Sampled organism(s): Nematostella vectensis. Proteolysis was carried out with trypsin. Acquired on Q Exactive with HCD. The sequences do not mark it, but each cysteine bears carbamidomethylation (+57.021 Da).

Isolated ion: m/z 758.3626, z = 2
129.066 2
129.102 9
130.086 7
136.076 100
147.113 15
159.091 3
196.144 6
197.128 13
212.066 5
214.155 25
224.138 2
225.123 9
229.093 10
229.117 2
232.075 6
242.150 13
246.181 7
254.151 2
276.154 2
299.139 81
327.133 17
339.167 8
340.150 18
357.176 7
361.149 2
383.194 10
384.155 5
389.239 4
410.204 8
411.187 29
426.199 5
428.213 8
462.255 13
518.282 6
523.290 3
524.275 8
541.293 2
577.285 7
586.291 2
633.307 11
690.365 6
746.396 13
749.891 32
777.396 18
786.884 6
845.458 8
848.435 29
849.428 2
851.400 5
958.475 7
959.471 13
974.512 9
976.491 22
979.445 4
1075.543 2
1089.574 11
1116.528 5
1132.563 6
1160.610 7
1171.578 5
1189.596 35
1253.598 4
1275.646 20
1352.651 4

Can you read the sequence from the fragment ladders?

The precursor ion (m/z 758.3626, charge 2+) has a neutral mass of 1514.711 Da.

In the y series, reading runs from the C-terminus and begins at water plus a proton (19.018):
y1 147.113: +128.095 = K
y2 276.154: +129.041 = E
y3 389.239: +113.085 = L/I
y4 518.282: +129.043 = E
y5 633.307: +115.025 = D
y6 746.396: +113.089 = L/I
y7 845.458: +99.062 = V
y8 974.512: +129.054 = E
y9 1075.543: +101.031 = T
y10 1132.563: +57.020 = G
y11 1189.596: +57.033 = G
y12 1352.651: +163.055 = Y
End of the y ladder to MH+: 163.07 = Y

For the b series, read from the N-terminus and start from a proton (1.007):
b2 327.133: +326.126 = perhaps Y + Y
b3 384.155: +57.022 = G

The peptide in the match is YYGGTEVIDEIEK, at 1514.714 Da by calculation. The mass differences alone cannot distinguish L from I.

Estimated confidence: confident, 99%
Fragment assignments: 147.113 y1+; 276.154 y2+; 389.239 y3+; 518.282 y4+; 633.307 y5+; 746.396 y6+; 845.458 y7+; 974.512 y8+; 1075.543 y9+; 1132.563 y10+; 1189.596 y11+; 1352.651 y12+; 327.133 b2+; 384.155 b3+; 129.102 y1-H2O+; 130.086 y1-NH3+; 1171.578 y11-H2O+; 586.291 y11-H2O++; 299.139 a2+; 229.117 int. EV; 136.076 Imm-Y